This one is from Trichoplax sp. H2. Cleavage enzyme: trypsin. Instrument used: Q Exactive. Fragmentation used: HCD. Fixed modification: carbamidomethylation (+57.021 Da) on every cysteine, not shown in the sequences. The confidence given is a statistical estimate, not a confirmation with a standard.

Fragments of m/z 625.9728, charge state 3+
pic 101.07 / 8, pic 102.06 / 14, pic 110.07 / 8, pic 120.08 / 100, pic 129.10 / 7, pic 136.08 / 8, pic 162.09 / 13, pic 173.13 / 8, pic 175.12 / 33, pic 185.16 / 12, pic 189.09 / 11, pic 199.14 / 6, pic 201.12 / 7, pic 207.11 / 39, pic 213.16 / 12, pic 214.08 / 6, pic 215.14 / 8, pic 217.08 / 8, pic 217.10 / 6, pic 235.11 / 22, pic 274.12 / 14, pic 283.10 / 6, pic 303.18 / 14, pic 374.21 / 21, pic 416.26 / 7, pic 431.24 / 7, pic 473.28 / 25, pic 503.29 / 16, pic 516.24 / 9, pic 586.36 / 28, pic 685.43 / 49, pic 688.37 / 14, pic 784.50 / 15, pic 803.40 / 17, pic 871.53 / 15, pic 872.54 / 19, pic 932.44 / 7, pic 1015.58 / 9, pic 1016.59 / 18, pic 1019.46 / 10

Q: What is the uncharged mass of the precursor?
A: 1874.897 Da, from (m/z − 1.00728) × 3.

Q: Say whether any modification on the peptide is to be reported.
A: No modification to report.

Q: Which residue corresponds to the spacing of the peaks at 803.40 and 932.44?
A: The gap comes to 129.04. The residue that fits is glutamate (E), residue mass 129.04.

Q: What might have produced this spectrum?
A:
1. STNNVVEISEDGQSLQR [99%]

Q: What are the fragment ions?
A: {"175.12": "y(1)", "803.40": "y(7)", "503.29": "y(4)", "102.06": "immonium E", "688.37": "y(6)", "303.18": "y(2)", "189.09": "b(2)", "1019.46": "y(9)", "516.24": "b(5)", "101.07": "immonium Q", "416.26": "y(3)", "932.44": "y(8)"}
Likely interfering peptide: FSGSSVVIVAQR (2+, m/z 625.35): b(2) 235.11, y(3) 374.21, y(4) 473.28, y(5) 586.36, y(6) 685.43, y(7) 784.50, y(8) 871.53, y(10) 1015.58